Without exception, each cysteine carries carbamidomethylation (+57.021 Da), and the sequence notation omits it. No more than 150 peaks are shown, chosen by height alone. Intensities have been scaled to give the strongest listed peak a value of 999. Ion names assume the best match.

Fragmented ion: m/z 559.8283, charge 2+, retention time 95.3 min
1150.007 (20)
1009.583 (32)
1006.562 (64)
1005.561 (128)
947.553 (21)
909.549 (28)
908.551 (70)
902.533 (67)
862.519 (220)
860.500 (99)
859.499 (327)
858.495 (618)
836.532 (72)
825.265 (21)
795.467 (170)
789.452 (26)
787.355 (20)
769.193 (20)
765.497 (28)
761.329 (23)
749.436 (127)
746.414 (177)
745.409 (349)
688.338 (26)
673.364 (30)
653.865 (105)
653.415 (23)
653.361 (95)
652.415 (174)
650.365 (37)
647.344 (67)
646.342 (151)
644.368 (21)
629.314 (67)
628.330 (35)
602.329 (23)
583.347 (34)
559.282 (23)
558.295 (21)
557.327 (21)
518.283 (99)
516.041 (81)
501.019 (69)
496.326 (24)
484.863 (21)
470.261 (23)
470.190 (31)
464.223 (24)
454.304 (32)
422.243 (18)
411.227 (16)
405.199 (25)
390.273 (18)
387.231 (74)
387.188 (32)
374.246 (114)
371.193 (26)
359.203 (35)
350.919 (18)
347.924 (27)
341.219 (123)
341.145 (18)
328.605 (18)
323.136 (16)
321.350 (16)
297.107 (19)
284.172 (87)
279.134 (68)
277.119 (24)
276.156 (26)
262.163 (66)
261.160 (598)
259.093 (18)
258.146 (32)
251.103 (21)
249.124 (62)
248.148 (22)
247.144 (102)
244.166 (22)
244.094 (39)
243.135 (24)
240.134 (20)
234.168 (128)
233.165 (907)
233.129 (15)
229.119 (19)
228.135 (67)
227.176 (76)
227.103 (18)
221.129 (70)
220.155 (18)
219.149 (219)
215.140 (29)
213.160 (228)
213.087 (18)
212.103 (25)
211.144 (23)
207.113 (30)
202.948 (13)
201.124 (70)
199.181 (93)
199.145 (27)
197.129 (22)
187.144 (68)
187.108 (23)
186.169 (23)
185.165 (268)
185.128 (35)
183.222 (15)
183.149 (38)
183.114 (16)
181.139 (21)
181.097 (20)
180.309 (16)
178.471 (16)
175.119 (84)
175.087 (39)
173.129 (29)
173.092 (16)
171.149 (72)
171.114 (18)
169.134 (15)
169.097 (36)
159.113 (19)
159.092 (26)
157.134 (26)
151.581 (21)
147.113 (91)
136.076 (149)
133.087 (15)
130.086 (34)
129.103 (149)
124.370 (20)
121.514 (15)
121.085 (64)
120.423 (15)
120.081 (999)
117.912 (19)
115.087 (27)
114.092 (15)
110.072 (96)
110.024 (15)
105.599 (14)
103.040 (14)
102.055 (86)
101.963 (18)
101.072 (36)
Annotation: 147.113 is y1, 276.156 is y2, 405.199 is y3, 518.283 is y4, 646.342 is y5, 745.409 is y6, 858.495 is y7, 1005.561 is y8, 261.160 is b2, 374.246 is b3, 129.103 is y1-H2O, 130.086 is y1-NH3, 258.146 is y2-H2O, 387.188 is y3-H2O, 628.330 is y5-H2O, 629.314 is y5-NH3, 233.165 is a2, 185.165 is internal LV-CO, 213.160 is internal LV, 215.140 is internal LQ[Deamidated]-CO, 228.135 is internal VQ, 243.135 is internal LQ[Deamidated], 259.093 is internal Q[Deamidated]E, 341.219 is internal LVQ, 371.193 is internal QLQ[Deamidated], 454.304 is internal LVQL, 470.261 is internal VQLQ[Deamidated], 101.072 is immonium Q, 102.055 is immonium E, 120.081 is immonium F, 121.085 is immonium F M+1, 186.169 is internal LV-CO M+1, 234.168 is a2 M+1, 262.163 is b2 M+1, 647.344 is y5 M+1, 746.414 is y6 M+1, 859.499 is y7 M+1, 860.500 is y7 M+2, 1006.562 is y8 M+1
Putative IDs:
1. LFLVQLQ[Deamidated]EK: secure
Mods: deamidation on Q7; Monoisotopic mass: 1117.6383 Da; Share of listed intensity explained: 59%; Source protein: Cleavage and polyadenylation specificity factor subunit 5 (NUDT21, O43809); Protein positions: 174-182; Taxon: Homo sapiens; Neutral mass: 1117.642 Da; Residues the ladder does not order: none

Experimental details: Species of origin: Homo sapiens. The enzyme used for digestion was trypsin. Fragmentation = HCD.